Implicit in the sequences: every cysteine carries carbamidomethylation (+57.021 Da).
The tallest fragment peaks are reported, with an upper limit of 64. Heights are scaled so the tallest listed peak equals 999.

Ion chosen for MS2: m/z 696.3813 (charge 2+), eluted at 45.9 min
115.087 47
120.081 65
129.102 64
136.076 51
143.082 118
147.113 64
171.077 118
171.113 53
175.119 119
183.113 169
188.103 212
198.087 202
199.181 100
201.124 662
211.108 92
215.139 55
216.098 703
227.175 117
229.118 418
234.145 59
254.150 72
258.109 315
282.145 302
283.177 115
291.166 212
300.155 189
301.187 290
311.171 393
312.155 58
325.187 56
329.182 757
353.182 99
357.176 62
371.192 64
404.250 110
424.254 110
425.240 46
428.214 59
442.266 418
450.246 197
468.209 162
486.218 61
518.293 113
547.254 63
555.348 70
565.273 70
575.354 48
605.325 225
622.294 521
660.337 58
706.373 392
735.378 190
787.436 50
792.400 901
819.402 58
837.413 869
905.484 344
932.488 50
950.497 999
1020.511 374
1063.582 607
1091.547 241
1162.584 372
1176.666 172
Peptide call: NTLLIMTSNIGSK (prob. 99%)
Mods: none
Monoisotopic mass: 1390.7490 Da
Precursor error: -0.7 ppm
Matched intensity: 53%
Bond coverage: 11 of 12
From protein: ATP-dependent Clp protease regulatory subunit (clpC, Q55662)
Protein's organism: Synechocystis sp.
Neutral mass: 1390.748 Da
Marked peaks: y1-H2O at 129.102, y1 at 147.113, internal IG at 171.113, a2 at 188.103, b2-H2O at 198.087, internal LL-CO at 199.181, internal TL at 215.139, b2 at 216.098, internal LL at 227.175, y2 at 234.145, y3 at 291.166, a3 at 301.187, b3-H2O at 311.171, b3-NH3 at 312.155, b3 at 329.182, y4 at 404.250, b4-H2O at 424.254, b4-NH3 at 425.240, b4 at 442.266, y5 at 518.293, b5 at 555.348, y6 at 605.325, y7 at 706.373, b7 at 787.436, y8-H2O at 819.402, y8 at 837.413, y9-H2O at 932.488, y9 at 950.497, y10 at 1063.582, y11 at 1176.666
Probable co-eluting peptide: EVAADLGIGDQFR/2 at m/z 695.85, with y1 at 175.119, b2 at 229.118, b3 at 300.155, b4 at 371.192, y3 at 450.246, b5 at 486.218, y4 at 565.273, y5 at 622.294, y6 at 735.378, y7 at 792.400, y8 at 905.484, y9 at 1020.511, y10 at 1091.547, y11 at 1162.584

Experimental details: This sample is of Synechocystis sp. PCC 6803 substr. GT-I origin. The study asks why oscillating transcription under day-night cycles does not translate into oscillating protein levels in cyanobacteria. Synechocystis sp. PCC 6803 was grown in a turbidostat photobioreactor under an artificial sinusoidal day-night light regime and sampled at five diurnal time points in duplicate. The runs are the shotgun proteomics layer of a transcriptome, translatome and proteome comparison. Experimental condition: strain: PCC 6803 substrain GT-I; material: cells; medium: BG-11; setting: turbidostat photobioreactor, artificial day-night light regime, 7% CO2. The enzyme used for digestion was trypsin. The spectra come from Q Exactive HF, and fragmentation was by HCD.